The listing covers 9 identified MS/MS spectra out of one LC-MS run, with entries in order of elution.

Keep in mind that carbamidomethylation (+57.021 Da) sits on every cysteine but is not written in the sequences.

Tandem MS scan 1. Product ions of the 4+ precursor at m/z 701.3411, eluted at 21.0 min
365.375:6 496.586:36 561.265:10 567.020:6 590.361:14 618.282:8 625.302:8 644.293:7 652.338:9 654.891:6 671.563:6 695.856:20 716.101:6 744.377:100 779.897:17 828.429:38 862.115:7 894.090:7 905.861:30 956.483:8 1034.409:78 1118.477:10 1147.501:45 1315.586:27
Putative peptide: SRTTDGWDDLPAPSGGGGGGGGSAVSSKLR 90%
Fragment annotation:
y18+++	496.586
b5	561.265
y5	590.361
b6	618.282
y16++	652.338
y17++	695.856
y18++	744.377
y19++	779.897
y20++	828.429
b9	1034.409
b10	1147.501
b12	1315.586

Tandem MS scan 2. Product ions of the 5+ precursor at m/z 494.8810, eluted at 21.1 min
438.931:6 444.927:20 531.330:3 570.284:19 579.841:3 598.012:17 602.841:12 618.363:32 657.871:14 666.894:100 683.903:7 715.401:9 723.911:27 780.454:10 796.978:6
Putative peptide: VLQNDIDLLNPPAELEKRKHK 90%
Fragment annotation:
y11+++	444.927
b5	570.284
y10++	618.363
y11++	666.894
y12-NH3++	715.401
y12++	723.911
y13++	780.454

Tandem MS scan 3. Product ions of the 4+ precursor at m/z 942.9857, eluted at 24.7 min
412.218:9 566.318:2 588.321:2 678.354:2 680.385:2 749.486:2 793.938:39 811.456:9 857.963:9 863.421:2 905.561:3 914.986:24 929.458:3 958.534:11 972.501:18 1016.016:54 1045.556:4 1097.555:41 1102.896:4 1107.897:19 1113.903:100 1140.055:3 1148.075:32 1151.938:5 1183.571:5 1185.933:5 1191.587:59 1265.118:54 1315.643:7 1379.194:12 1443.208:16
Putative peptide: NTTIPTKKEQVFSTYSDNQPGVLIQVYEGERAR 90%
Fragment annotation:
b4-H2O	412.218
y5	588.321
y14++	793.938
y15++	857.963
y16++	914.986
y17++	972.501
y18++	1016.016
y19++	1097.555
y29+++	1113.903
y20++	1148.075
y21++	1191.587
y22++	1265.118
y25++	1443.208

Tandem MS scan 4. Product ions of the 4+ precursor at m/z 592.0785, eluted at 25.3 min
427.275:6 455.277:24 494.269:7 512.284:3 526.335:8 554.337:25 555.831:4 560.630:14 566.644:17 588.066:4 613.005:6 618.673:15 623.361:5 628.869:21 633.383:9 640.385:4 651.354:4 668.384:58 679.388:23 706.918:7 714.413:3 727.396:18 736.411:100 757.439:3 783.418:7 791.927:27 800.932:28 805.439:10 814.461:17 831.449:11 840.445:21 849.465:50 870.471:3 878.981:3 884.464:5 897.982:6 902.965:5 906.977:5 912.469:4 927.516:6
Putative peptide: RQAVVNPENTFFSVKRFIGR 90%
Fragment annotation:
a4	427.275
b4	455.277
b5	554.337
y14+++	566.644
y10++	628.869
a6	640.385
b6-NH3	651.354
b6	668.384
y11++	679.388
y12-H2O++	727.396
y12++	736.411
y13-H2O++	791.927
y13++	800.932
y14-H2O++	840.445
y14++	849.465
y15-NH3++	897.982

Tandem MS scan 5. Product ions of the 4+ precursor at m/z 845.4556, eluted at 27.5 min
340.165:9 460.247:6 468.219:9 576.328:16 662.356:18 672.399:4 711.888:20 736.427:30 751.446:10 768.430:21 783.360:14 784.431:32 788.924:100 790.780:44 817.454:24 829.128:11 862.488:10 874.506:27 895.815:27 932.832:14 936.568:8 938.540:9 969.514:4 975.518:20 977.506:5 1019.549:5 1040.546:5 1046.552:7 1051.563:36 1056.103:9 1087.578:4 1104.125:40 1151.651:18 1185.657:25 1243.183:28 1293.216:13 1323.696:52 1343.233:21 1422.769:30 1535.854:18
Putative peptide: (+42.01)-ALPNQQTVDYPSFKLVIVGDGGTGKTTFVKR 90%
Fragment annotation:
int. PNQQ	468.219
y11++	576.328
y13++	662.356
y14++	711.888
y21+++	736.427
y6	751.446
y15++	768.430
y29++++	788.924
y22+++	790.780
y23+++	829.128
y17++	874.506
y25+++	895.815
y8	936.568
y18++	938.540
b18-H2O++	1019.549
y29+++	1051.563
y21++	1104.125
y11	1151.651
y22++	1185.657
y23++	1243.183
y13	1323.696
y25++	1343.233
y14	1422.769
y15	1535.854

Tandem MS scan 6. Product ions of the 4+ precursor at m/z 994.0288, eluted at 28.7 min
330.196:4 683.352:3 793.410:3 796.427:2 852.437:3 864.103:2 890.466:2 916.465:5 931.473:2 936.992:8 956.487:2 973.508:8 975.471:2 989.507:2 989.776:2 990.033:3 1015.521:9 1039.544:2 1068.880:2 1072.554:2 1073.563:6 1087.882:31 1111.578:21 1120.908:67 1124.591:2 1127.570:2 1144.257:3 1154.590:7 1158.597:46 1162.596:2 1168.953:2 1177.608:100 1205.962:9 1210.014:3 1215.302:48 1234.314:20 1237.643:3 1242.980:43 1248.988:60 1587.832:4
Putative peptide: AFVVHELKDDLGKGGHELSLTTGNAGGRLACGVIGLTPL 90%
Fragment annotation:
b6	683.352
b7	796.427
b16++	852.437
b25+++	864.103
b18++	973.508
precursor-H2O++++	989.507
precursor-NH3++++	989.776
precursor-NH3++++ isotope	990.033
b30+++	1015.521
b9	1039.544
b31+++	1068.880
b20++	1073.563
b32+++	1087.882
b33+++	1120.908
b10	1154.590
b34+++	1158.597
b35+++	1177.608
b36+++	1215.302
b37+++	1248.988

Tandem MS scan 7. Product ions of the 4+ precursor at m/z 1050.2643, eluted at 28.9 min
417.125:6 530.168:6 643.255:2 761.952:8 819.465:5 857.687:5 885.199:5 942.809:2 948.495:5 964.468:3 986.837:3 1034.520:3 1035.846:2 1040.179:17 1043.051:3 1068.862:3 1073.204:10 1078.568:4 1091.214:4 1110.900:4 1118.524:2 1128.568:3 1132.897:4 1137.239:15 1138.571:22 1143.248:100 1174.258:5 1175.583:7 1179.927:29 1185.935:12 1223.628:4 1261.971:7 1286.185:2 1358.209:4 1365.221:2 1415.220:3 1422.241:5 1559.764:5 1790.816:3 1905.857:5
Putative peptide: (+42.01)-ADGEDIQPLVCDNGTGMVKAGFAGDDAPRAVFPSIVGRPR 90%
Fragment annotation:
int. DGED	417.125
b5	530.168
b6	643.255
y14++	761.952
y15++	819.465
y28+++	948.495
y29+++	986.837
y30+++	1040.179
y20++	1043.051
y31+++	1073.204
y21++	1078.568
y32+++	1110.900
y33+++	1143.248
y34+++	1185.935
y35+++	1223.628
y36+++	1261.971
y25++	1286.185
y27++	1365.221
y28++	1422.241
y30++	1559.764

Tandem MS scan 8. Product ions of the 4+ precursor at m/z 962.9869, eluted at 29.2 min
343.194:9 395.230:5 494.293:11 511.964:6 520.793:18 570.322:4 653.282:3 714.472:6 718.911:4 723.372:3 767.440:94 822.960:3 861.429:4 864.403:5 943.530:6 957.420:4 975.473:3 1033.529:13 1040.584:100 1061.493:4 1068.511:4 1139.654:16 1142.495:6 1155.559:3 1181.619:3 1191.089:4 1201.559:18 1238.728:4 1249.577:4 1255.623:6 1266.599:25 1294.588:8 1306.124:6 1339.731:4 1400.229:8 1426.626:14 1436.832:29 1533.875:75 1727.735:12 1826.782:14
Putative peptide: TIQFVDWCPTGFKCGINYQPPTVVPGGDLAKVQR 90%
Fragment annotation:
b3	343.194
int. PPTV	395.230
int. PPTVV	494.293
y15+++	511.964
y10++	520.793
y11++	570.322
y6	714.472
y14++	718.911
y15++	767.440
y16-NH3++	822.960
y9	943.530
y10	1040.584
y11	1139.654
y12	1238.728
b22++	1306.124
y26++	1400.229
y14	1436.832
y15	1533.875

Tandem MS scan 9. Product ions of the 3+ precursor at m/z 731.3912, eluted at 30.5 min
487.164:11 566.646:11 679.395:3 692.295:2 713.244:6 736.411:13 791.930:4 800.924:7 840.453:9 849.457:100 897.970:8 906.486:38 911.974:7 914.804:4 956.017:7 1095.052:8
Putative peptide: (-17.03)-QAVVNPENTFFSVKRFIGR 90%
Fragment annotation:
y11++	679.395
y12++	736.411
y13-H2O++	791.930
y13++	800.924
y14-H2O++	840.453
y14++	849.457
y15-NH3++	897.970
y15++	906.486
y16++	956.017

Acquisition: The sample under study is from Arabidopsis thaliana. In vivo substrate trapping of the chloroplast chaperone CLPC1 in Arabidopsis thaliana. Rosette leaf extracts from plants expressing STREPII-tagged CLPC1 wild type or a Walker B trap mutant were affinity purified and analysed by gel-slice LC-MS/MS to find enriched interactors. Strep-Tactin XT affinity purification, SDS-PAGE, 6 gel slices per lane, in-gel trypsin digestion, nanoLC C18 100 min gradient, Q Exactive data-dependent MS/MS. Sample conditions: material: rosette leaf, StrepTactin affinity eluate. The peptides come from proteins digested with trypsin. Instrument used: Q Exactive.